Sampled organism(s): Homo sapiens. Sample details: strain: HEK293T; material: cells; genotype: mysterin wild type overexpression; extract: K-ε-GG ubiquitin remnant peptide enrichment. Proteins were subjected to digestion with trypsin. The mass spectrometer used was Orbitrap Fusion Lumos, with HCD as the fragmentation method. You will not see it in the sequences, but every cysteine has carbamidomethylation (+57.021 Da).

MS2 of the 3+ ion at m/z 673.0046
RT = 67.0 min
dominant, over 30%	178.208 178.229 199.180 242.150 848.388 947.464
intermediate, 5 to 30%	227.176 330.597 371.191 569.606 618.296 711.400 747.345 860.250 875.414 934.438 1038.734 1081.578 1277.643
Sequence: LQELDAASK[GG]VTEQEWR
ID confidence: 0.90
Mods: a diglycine remnant of ubiquitin on K9 | Elemental formula: C86H137N25O31 | Monoisotopic mass: 2015.9912 Da | Mass error: +0.4 ppm | Backbone bonds with an ion: 6 of 15 | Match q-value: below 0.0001 | Taxon: Homo sapiens
Fragment ions:
m/z 242.150: b2
m/z 371.191: b3
m/z 618.296: y4
m/z 747.345: y5
m/z 848.388: y6
m/z 947.464: y7